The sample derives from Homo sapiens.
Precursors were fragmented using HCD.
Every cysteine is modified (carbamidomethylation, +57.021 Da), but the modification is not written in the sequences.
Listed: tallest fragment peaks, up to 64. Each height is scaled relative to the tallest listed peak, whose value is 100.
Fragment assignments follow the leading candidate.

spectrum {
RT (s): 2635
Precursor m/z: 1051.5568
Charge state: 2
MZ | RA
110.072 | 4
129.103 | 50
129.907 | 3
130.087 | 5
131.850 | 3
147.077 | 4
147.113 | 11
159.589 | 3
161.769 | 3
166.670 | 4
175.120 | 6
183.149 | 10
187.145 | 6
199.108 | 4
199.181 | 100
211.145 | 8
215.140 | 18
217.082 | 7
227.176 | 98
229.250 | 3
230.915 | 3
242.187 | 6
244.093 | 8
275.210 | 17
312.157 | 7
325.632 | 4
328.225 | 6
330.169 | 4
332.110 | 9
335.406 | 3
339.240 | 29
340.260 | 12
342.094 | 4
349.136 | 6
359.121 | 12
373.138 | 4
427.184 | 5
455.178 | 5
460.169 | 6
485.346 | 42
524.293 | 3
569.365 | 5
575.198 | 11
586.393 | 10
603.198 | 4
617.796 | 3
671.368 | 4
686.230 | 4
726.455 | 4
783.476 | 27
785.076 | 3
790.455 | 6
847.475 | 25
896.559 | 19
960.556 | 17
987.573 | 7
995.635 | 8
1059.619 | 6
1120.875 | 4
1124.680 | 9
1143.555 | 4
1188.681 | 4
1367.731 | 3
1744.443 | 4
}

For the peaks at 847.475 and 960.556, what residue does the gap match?
Between the peaks lies a gap of 113.081, matching leucine or isoleucine (L/I), for which the residue mass is 113.084.

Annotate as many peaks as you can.
y1-H2O (129.103); y1-NH3 (130.087); y1 (147.113); int. PL-CO (183.149); int. LT-CO (187.145); int. TP (199.108); a2 (199.181); int. PL (211.145); int. LT (215.140); int. TD (217.082); b2 (227.176); int. LK (242.187); int. DQ (244.093); y2 (275.210); int. LTD-H2O (312.157); int. LLT (328.225); int. LTD (330.169); int. TDD (332.110); int. PLK (339.240); b3 (340.260); int. DDQ (359.121); int. QDE (373.138); int. TDDQ (460.169); y4 (485.346); y5-NH3 (569.365); y5 (586.393); b6 (671.368); y7-CH4SO (726.455); y8-CH4SO (783.476); y7 (790.455); y8 (847.475); y9-CH4SO (896.559); y9 (960.556); y10-CH4SO (995.635); y10 (1059.619); y11 (1188.681)

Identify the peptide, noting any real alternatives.
LLLTDDQDEVLGGM(ox)TPLKK - 0.99

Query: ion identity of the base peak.
The signal at m/z 199.181 corresponds to a2, namely the first 2 residues (LL), charge 1+, minus CO.